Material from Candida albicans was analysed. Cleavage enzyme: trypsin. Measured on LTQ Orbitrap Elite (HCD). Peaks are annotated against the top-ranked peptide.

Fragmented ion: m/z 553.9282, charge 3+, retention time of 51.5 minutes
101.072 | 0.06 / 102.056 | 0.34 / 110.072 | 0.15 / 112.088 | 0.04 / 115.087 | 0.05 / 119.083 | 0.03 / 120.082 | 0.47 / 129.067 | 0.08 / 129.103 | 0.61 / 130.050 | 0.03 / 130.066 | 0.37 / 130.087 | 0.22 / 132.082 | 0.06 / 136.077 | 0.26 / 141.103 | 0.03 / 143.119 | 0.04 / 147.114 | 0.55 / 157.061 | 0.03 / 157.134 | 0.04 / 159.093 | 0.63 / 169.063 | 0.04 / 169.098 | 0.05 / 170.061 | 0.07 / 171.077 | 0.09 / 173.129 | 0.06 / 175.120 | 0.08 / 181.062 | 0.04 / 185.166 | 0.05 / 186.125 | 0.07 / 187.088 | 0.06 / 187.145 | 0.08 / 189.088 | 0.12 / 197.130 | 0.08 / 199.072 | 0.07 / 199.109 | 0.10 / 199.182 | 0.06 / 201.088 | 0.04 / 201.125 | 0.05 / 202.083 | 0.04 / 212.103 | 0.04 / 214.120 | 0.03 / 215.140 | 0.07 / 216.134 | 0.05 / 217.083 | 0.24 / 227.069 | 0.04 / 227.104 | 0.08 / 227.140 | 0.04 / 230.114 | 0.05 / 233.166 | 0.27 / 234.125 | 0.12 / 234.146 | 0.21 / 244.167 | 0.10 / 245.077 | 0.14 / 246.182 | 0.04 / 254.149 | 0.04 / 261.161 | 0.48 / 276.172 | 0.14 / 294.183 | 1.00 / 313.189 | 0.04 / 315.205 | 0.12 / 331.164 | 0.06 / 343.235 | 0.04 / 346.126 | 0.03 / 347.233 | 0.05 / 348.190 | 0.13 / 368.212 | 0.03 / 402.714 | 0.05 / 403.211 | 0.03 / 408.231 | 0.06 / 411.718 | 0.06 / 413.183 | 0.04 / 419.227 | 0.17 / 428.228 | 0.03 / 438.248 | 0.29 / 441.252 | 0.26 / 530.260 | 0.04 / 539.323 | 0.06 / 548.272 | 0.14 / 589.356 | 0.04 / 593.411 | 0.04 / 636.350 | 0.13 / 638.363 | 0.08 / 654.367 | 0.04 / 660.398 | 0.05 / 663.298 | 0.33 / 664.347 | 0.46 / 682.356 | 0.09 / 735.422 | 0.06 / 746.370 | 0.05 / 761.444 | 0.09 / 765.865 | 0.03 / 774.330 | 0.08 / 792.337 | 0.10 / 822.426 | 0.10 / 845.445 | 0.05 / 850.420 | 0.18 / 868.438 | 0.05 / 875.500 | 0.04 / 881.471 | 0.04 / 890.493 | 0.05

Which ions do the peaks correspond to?
y1 (147.114), y2 (234.146), y3 (348.190), y4 (419.227), y5 (548.272), y6 (663.298), y7 (792.337), y13^2 (765.865), b6 (682.356), b7 (868.438), y1-H2O (129.103), y1-NH3 (130.087), y2-H2O (216.134), y3-NH3 (331.164), y5-H2O (530.260), y7-H2O (774.330), b2-H2O (169.063), b4-H2O (438.248), b6-H2O (664.347), b7-H2O (850.420), a1 (102.056), PEW internal (413.183), Imm-R-NH3 (112.088), Imm-W (159.093)

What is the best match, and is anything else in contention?
EGIRPEWEDEANSK
Estimated confidence: 0.99
Lower-ranked matches: none close
Probably co-isolated: TDETAEILSK, charge 2, m/z 553.79; its peaks: b2 (217.083), b3 (346.126), y3 (347.233), y5 (589.356), y6 (660.398), y7 (761.444), y8 (890.493)